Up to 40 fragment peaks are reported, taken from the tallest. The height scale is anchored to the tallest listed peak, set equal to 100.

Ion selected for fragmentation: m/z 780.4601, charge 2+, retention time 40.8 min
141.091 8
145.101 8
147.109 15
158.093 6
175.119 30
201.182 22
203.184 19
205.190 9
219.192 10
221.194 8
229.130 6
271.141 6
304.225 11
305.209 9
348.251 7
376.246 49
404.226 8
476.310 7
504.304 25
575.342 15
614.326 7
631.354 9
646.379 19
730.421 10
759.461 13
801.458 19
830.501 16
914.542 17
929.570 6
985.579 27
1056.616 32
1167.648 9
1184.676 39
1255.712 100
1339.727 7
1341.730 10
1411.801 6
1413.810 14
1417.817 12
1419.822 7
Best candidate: [+304.2054]-AQAALAVNISAAR (prob. 0.99)
Calculated mass: 1558.9098 Da
Precursor mass error: -2.7 ppm
Explained intensity: 58%
Residues the ladder does not order: N8-I9, S10-A12
Peak annotations: {"y1": 175.119, "y4": 404.226, "y6": 631.354, "y7": 730.421, "y8": 801.458, "y9": 914.542, "y10": 985.579, "y11": 1056.616, "y12": 1184.676, "b1": 376.246, "b2": 504.304, "b3": 575.342, "b4": 646.379, "b5": 759.461, "b6": 830.501, "b7": 929.570, "y1-NH3": 158.093, "y2-NH3": 229.130, "y6-NH3": 614.326, "y12-NH3": 1167.648, "a1": 348.251, "a2": 476.310, "int. QAA": 271.141}

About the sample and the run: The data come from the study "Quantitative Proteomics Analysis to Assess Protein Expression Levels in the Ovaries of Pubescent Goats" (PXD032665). The sample under study is from Capra hircus. Sample conditions: strain: Anhui white goat; material: ovary; itraq mix: prepubertal and pubertal ovaries. Proteins were proteolysed with trypsin. The data come from Q Exactive HF.